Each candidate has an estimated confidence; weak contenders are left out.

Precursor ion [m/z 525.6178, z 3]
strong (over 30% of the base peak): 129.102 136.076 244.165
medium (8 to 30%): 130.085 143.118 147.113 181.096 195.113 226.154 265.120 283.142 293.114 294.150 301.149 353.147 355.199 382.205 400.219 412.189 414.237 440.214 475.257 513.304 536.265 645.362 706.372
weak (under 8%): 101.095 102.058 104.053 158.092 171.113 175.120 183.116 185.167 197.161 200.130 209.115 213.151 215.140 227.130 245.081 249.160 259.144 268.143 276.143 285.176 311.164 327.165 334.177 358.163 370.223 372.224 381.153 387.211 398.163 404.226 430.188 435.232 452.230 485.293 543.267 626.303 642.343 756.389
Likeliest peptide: DGKVIENIGIYEPK (0.99)
Modifications: none
Error: -2.3 ppm
Bond coverage: 9 of 13
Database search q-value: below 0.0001
Source protein: Small ribosomal subunit protein bS16 (rpsP, Q8NNX3)
Protein positions: 30-43
Protein's organism: Corynebacterium glutamicum
Peak annotations: y1-18 (129.10); y1-17 (130.09); imm(Y) (136.08); internal-IG-28 (143.12); y1 (147.11); internal-IG (171.11); y2-18 (226.15); y2 (244.17); b3-18 (283.14); internal-YE (293.11); b3 (301.15); internal-GIY (334.18); y3-18 (355.20); a4 (372.22); b4-18 (382.21); b4 (400.22); b8(2+) (435.23); b5 (513.30); y4 (536.27); b6 (642.34); y6 (706.37); b7 (756.39)

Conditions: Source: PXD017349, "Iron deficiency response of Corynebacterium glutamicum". Organism of origin: Corynebacterium glutamicum ATCC 13032. Experimental condition: strain: ATCC 13032; genotype: wild type; material: cells; medium: glucose minimal medium; time: late exponential phase; treatment: regular iron; dose: 36 µM iron. Enzymatic digestion was performed using trypsin. Which instrument? TripleTOF 6600.